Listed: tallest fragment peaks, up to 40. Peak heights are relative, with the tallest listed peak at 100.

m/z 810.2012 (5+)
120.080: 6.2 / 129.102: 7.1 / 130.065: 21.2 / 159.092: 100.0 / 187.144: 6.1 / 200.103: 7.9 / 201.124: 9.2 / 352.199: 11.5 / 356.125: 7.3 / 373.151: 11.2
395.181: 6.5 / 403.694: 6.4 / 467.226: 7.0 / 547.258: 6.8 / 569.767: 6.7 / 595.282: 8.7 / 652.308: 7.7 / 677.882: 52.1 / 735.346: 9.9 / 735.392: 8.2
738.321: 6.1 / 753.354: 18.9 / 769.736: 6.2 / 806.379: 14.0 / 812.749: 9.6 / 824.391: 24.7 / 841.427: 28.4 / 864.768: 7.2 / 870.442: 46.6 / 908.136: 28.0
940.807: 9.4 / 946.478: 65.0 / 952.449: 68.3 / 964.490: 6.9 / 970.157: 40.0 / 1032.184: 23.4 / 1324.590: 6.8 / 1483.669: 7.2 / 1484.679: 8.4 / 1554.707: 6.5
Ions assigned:
y12++: 677.882
y13++: 735.392
y19+++: 769.736
y21+++: 841.427
y22+++: 870.442
y23+++: 908.136
y24+++: 946.478
y25+++: 970.157
y26+++: 1032.184
b3+: 352.199
b4+: 467.226
b5+: 595.282
b6+: 652.308
b7+: 753.354
b8+: 824.391
b9+: 952.449
b10++: 569.767
b12+: 1324.590
b15++: 806.379
b7-H2O+: 735.346
b8-H2O++: 403.694
a2+: 187.144
AQ internal: 200.103
LS internal: 201.124
WAD internal: 373.151
immonium F: 120.080
immonium W: 159.092
Suggested sequence: TLHDQGTAQWADLSSQFYLREEDIGKNRAEVSQPR selected as M+1
Estimated confidence: high
Mods: none
Species: Homo sapiens

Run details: The biological source of the sample is Homo sapiens. Sample conditions: clinical group: histologically normal; time: fetal; material: liver; extract: basic reversed-phase peptide fractionation; method: basic reversed-phase fractionation, LTQ Orbitrap Elite; fraction: 22. Fragmentation type: HCD.